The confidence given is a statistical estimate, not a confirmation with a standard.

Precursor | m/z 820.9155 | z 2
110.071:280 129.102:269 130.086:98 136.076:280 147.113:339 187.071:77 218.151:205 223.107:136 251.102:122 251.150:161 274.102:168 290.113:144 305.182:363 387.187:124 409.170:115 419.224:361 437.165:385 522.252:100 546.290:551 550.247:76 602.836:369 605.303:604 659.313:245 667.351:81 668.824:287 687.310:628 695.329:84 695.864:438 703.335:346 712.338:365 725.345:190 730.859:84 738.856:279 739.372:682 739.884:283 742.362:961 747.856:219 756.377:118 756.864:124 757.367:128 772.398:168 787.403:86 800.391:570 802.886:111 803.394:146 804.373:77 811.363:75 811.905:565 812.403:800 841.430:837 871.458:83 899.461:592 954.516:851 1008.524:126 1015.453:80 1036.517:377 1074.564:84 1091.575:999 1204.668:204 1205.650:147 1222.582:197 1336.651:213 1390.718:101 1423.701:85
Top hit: YSGELHLVHWNSAK
Estimated probability: 99%
Modifications: none
Elemental formula: C75H109N21O21
Precursor mass error: +3.5 ppm
Explained intensity: 91%
Bond coverage: 13 of 13
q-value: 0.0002
Protein match: Carbonic anhydrase 1 (Ca1, B0BNN3)
Location: 115-128
Taxon: Rattus norvegicus
Measured neutral mass: 1639.816 Da
Stretches of unproven order: none
Labelled peaks: 110.071 is imm. H; 129.102 is y1-H2O; 130.086 is y1-NH3; 136.076 is imm. Y; 147.113 is y1; 187.071 is int(GE); 218.151 is y2; 223.107 is a2; 251.102 is b2; 251.150 is int(LH); 274.102 is int(SGE); 290.113 is b3-H2O; 305.182 is y3; 387.187 is int(SGEL); 409.170 is a4; 419.224 is y4; 437.165 is b4; 522.252 is a5; 546.290 is y9++; 550.247 is b5; 602.836 is y10++; 605.303 is y5; 659.313 is a6; 667.351 is y11++; 668.824 is b11++; 687.310 is b6; 695.864 is y12++; 703.335 is b12-H2O++; 712.338 is b12++; 725.345 is y6-NH3; 730.859 is y13-NH3++; 738.856 is b13-H2O++; 739.372 is y13++; 742.362 is y6; 747.856 is b13++; 772.398 is a7; 800.391 is b7; 811.905 is precursor-H2O++; 812.403 is precursor-NH3++; 841.430 is y7; 899.461 is b8; 954.516 is y8; 1008.524 is a9; 1036.517 is b9; 1091.575 is y9; 1204.668 is y10; 1222.582 is b10; 1336.651 is b11; 1390.718 is y12

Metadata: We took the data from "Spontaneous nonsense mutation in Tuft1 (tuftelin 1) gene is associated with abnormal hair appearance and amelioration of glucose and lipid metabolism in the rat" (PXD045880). Biological source: Rattus norvegicus. Sample details: strain: BXH6 recombinant inbred; material: liver; genotype: Tuft1 nonsense mutant. For digestion, trypsin was used. Acquisition details: instrument Orbitrap Exploris 480, fragmentation HCD.